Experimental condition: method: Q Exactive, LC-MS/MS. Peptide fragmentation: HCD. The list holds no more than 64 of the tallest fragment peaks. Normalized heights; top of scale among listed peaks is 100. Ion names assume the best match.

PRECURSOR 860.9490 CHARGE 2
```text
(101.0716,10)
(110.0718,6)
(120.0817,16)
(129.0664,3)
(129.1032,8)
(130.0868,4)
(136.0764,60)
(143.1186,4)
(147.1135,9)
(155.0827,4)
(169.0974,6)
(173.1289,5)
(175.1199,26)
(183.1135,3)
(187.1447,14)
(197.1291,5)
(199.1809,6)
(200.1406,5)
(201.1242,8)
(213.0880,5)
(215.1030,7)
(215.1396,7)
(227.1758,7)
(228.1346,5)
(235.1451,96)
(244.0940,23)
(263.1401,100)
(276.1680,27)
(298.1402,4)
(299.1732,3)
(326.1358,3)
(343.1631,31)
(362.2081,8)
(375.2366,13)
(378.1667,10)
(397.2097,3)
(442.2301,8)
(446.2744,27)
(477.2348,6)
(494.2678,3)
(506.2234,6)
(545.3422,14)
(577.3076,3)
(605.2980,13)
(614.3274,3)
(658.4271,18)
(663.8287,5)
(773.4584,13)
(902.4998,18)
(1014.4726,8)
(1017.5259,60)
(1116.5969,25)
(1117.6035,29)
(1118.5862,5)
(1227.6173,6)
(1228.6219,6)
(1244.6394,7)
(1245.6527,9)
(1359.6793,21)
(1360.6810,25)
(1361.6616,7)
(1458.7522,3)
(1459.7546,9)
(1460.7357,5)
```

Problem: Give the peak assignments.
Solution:
- imm. Q, 101.0716
- imm. Y, 136.0764
- int. VT-CO, 173.1289
- y1, 175.1199
- int. VT-H2O, 183.1135
- int. QV-CO, 200.1406
- int. VT, 201.1242
- int. VD, 215.1030
- int. QV, 228.1346
- a2, 235.1451
- int. DQ, 244.0940
- b2, 263.1401
- y2, 276.1680
- int. VDQ, 343.1631
- b3, 362.2081
- y3, 375.2366
- int. YVD, 378.1667
- int. VDQV, 442.2301
- y4, 446.2744
- b4, 477.2348
- int. YVDQ, 506.2234
- y5, 545.3422
- b5, 605.2980
- y6, 658.4271
- y7, 773.4584
- y8, 902.4998
- y9, 1017.5259
- y10, 1116.5969
- y10 iso1, 1117.6035
- y11-NH3, 1227.6173
- y11-NH3 iso1, 1228.6219
- y12, 1359.6793
- y12 iso1, 1360.6810
- y13, 1458.7522

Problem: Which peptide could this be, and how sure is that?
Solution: VYVDQVDEDIVAVTR (99%)

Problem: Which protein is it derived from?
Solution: Glycogen debranching enzyme (AGL, P35573), residues 720 to 734.

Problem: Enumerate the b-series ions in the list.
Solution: b2, b3, b4 and b5.

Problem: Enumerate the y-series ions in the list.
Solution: y1, y2, y3, y4, y5, y6, y7, y8, y9, y10, y12 and y13.